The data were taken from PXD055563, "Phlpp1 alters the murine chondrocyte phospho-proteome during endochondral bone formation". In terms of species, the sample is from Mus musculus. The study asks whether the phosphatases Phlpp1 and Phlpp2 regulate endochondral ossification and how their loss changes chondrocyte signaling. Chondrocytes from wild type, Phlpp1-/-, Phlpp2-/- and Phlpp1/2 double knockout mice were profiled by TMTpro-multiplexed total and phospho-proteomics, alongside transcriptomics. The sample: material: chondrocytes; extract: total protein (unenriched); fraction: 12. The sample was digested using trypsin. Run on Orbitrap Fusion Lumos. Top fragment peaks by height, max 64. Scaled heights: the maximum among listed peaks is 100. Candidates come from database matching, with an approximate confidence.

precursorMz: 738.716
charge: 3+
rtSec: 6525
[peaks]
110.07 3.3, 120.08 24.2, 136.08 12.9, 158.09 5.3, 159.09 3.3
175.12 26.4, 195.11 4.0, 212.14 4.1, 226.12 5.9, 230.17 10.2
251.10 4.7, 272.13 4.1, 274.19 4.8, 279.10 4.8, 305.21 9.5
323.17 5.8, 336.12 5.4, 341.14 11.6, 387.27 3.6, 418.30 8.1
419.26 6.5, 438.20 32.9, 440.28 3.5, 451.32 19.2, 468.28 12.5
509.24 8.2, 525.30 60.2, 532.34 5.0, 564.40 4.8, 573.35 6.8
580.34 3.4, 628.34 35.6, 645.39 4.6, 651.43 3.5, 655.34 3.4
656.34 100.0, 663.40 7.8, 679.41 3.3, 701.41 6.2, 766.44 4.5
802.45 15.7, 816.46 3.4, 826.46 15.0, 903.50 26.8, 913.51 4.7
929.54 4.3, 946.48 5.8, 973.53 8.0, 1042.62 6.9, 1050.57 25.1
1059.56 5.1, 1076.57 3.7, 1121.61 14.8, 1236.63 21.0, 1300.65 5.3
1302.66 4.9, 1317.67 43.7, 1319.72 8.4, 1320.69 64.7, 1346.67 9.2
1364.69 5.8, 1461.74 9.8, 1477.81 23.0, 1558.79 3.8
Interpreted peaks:
ion	m/z
y1 +R	175.12
y2 +V	274.19
y3 +L	387.27
y4 +W	573.35
y5 +Q	701.41
y6 +T	802.45
y7 +T	903.50
y8 +F	1050.57
y9 +A	1121.61
y10 +D	1236.63
y11 +Q	1364.69
y12 +P	1461.74
y13 +P	1558.79
b1 +[TMTpro]-Y	468.28
b2 +G	525.30
b3 +M	656.34
y1-NH3	158.09
y11-H2O	1346.67
a1	440.28
a3	628.34
PP internal	195.11
PQ internal	226.12
PPQ internal	323.17
PQD internal	341.14
PPQD internal	438.20
PPQDA internal	509.24
imm. F	120.08
imm. Y	136.08
imm. W	159.09
intact tag	305.21
ID: [TMTpro]-YGMPPQDAFTTQWLVR - near certain
Modifications: a TMTpro tag on the N-terminus | Chemical formula: C96[13C]7H153N23[15N]2O27S | Monoisotopic mass: 2213.1264 Da | Share of listed intensity explained: 62% | From protein: Chromodomain-helicase-DNA-binding protein 4 (Chd4, Q6PDQ2) | Residues: 1424-1439 | Species: Mus musculus
Likely interfering peptide: [TMTpro]-AISSYFVSTMSSSIK[TMTpro], 3+, precursor 739.41. Ions: y1 451.32, y2 564.40, y3 651.43, b4 663.40, b5 826.46, b6 973.53